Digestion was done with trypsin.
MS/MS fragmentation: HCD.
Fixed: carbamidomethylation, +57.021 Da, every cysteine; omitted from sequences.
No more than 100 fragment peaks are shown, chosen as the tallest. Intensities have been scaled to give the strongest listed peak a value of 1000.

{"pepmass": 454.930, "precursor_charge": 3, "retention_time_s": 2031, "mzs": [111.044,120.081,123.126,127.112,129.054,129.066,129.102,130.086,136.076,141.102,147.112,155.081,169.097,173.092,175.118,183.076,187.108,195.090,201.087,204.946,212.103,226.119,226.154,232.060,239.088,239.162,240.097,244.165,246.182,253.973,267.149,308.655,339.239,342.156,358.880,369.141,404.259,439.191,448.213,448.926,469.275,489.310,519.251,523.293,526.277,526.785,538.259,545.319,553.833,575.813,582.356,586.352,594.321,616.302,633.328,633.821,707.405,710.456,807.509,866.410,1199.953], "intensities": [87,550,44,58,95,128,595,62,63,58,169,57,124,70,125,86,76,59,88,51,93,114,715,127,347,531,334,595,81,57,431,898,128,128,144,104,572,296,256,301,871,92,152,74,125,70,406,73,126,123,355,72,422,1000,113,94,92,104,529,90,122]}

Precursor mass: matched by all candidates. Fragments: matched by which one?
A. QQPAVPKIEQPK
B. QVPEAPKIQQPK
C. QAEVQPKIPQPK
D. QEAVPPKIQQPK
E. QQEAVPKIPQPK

E

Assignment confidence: 99%
Peak assignments:
m/z 147.11: y1
m/z 244.17: y2
m/z 469.28: y4
m/z 582.36: y5
m/z 710.46: y6
m/z 807.51: y7
m/z 404.26: y7++
m/z 489.31: y9++
m/z 553.83: y10++
m/z 129.10: y1-H2O
m/z 130.09: y1-NH3
m/z 226.15: y2-H2O
m/z 545.32: y10-NH3++
m/z 240.10: b2-NH3
m/z 369.14: b3-NH3
m/z 439.19: b4-H2O
m/z 538.26: b5-H2O
m/z 448.93: precursor-H2O+++
m/z 339.24: int. PKI